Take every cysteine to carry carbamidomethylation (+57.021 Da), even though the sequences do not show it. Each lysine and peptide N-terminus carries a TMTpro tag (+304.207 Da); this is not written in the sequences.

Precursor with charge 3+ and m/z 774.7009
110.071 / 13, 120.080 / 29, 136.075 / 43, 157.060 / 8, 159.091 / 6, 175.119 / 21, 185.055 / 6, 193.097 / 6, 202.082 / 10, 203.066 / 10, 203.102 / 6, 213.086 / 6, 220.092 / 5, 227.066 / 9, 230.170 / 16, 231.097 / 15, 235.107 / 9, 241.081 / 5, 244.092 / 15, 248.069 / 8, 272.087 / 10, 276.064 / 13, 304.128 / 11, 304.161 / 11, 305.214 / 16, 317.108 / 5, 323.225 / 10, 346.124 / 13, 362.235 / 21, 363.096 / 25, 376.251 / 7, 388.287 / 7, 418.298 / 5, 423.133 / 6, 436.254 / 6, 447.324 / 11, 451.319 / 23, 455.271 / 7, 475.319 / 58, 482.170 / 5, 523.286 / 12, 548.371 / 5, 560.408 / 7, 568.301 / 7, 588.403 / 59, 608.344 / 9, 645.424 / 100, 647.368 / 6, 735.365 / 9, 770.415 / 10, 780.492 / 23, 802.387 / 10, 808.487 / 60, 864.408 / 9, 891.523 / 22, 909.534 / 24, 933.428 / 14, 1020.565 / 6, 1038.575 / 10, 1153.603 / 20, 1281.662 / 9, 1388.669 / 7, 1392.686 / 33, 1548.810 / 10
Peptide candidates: {"GILGYTEDQVVSCDFNSN": "confident, 99%"}
Chemical formula: C93[13C]7H153N23[15N]2O36S
Monoisotopic mass: 2321.0806 Da
Precursor error: +0.1 ppm
Intensity explained: 67%
Bond coverage: 10 of 17
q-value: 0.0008
Measured neutral mass: 2321.081 Da
Cleavage: one end was not made by the enzyme
Order not shown by the fragments: V10-N16, S17-N18
Annotation: [(120.080, "Imm-F"), (136.075, "Imm-Y"), (202.082, "y2-H2O"), (203.066, "y2-NH3"), (203.102, "internal TE-CO"), (213.086, "internal TE-H2O"), (220.092, "y2"), (231.097, "internal TE"), (244.092, "internal DQ"), (248.069, "internal SC"), (276.064, "internal CD"), (305.214, "cleaved tag"), (317.108, "y3-NH3"), (346.124, "internal TED"), (362.235, "b1"), (363.096, "internal SCD"), (423.133, "internal CDF"), (447.324, "a2"), (475.319, "b2"), (560.408, "a3"), (588.403, "b3"), (645.424, "b4"), (780.492, "a5"), (808.487, "b5"), (891.523, "b6-H2O"), (909.534, "b6"), (1020.565, "b7-H2O"), (1038.575, "b7"), (1153.603, "b8"), (1281.662, "b9"), (1548.810, "b12-H2O")]

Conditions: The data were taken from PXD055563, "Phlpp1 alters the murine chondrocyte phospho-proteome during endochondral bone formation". Sample origin: Mus musculus. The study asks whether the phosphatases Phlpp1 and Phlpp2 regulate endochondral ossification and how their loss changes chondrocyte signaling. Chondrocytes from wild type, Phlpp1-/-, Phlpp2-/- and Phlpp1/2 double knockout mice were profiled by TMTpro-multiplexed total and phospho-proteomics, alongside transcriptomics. Conditions of this sample: material: chondrocytes; extract: total protein (unenriched); fraction: 10. For digestion, trypsin was used. Measured on Orbitrap Fusion Lumos.